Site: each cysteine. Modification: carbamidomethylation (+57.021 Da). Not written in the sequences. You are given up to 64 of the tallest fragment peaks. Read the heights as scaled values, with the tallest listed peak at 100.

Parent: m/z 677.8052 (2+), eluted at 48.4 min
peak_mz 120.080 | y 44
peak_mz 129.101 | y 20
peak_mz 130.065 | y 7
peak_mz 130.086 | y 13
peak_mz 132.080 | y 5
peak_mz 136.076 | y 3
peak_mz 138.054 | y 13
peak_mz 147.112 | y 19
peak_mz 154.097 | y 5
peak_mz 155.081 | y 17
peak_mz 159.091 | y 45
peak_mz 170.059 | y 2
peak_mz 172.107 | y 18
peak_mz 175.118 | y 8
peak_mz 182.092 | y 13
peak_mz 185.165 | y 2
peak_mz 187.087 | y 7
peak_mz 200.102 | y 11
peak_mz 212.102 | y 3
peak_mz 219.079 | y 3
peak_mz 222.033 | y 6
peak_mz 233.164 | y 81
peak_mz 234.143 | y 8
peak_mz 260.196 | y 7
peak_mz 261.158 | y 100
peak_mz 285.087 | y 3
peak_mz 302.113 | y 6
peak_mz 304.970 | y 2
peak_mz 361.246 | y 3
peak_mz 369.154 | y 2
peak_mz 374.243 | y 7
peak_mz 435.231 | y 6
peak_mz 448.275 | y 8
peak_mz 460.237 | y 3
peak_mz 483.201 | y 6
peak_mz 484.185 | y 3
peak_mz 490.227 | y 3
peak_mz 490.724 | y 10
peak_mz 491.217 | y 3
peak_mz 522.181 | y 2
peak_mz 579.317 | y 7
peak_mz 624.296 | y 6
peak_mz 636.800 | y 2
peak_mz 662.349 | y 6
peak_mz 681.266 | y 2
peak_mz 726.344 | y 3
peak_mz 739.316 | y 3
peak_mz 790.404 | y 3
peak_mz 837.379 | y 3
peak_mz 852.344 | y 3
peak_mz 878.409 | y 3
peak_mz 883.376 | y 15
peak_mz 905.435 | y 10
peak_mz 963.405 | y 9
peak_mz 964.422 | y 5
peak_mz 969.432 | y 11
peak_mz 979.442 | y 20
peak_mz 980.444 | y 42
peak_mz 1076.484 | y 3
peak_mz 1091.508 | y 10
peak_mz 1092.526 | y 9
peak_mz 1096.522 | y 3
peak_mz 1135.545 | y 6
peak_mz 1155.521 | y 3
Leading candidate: QAWDQM[+15.9949]MSTLK
Reliability: very high, 98%
Modified residues: oxidation on M6 | Molecular formula: C57H91N15O19S2 | Neutral mass: 1353.596 Da | Order taken from the database: Q1-A2, D4-Q5
Interpreted peaks:
129.10: y1-H2O
130.09: y1-NH3
147.11: y1
159.09: immonium W
172.11: a2
182.09: b2-H2O
200.10: b2
260.20: y2
361.25: y3
369.15: b3-NH3
448.28: y4
483.20: b4-H2O
484.19: b4-NH3
579.32: y5
662.35: y6-CH4SO
726.34: y6
837.38: y7-NH3
905.44: y8-CH4SO
969.43: y8
1155.52: y9

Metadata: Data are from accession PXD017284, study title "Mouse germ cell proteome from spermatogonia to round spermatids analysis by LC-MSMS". Source organism: Mus musculus. Experimental condition: material: male germ cells; fraction: fraction 3. The sample was digested using trypsin. The mass spectrometer used was Q Exactive HF, with HCD as the fragmentation method.